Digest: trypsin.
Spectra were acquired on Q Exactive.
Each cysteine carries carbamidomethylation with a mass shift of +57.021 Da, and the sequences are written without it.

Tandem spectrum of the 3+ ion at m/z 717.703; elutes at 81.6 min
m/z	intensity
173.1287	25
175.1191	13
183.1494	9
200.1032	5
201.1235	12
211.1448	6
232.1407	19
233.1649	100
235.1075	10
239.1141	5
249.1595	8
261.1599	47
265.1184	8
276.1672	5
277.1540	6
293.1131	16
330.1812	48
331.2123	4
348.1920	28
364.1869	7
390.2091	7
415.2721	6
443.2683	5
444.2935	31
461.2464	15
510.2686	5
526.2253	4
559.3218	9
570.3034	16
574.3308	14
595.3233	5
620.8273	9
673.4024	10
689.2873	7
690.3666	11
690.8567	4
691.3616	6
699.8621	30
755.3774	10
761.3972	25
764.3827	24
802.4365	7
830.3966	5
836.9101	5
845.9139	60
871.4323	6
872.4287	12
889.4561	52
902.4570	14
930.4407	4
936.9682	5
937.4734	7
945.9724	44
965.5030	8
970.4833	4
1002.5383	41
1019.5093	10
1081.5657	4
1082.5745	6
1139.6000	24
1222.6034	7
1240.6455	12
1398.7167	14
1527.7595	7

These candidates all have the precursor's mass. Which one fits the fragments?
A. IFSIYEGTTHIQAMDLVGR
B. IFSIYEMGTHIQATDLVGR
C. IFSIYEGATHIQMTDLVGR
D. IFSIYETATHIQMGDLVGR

A
Looking at matched b and y ions, we get 23 for A, 15 for B, 15 for C and 15 for D.

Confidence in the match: 0.99
Peak identities: 173.13 (internal SI-CO), 175.12 (y1), 200.10 (internal QA), 201.12 (internal SI), 232.14 (y2), 233.16 (a2), 235.11 (internal FS), 239.11 (internal TH), 249.16 (internal IY-CO), 261.16 (b2), 265.12 (internal YE-CO), 277.15 (internal IY), 293.11 (internal YE), 330.18 (b3-H2O), 331.21 (y3), 348.19 (b3), 364.19 (internal SIY), 443.27 (b4-H2O), 444.29 (y4), 559.32 (y5), 570.30 (y10++), 620.83 (y11++), 690.37 (y6), 690.86 (y13-H2O++), 691.36 (y13-H2O++ isotope), 699.86 (y13++), 755.38 (y14-H2O++), 761.40 (y7), 764.38 (y14++), 836.91 (y15-H2O++), 845.91 (y15++), 872.43 (y8-NH3), 889.46 (y8), 902.46 (y16++), 936.97 (y17-H2O++), 937.47 (y17-H2O++ isotope), 945.97 (y17++), 1002.54 (y9), 1019.51 (y18++), 1139.60 (y10), 1240.65 (y11), 1398.72 (y13), 1527.76 (y14)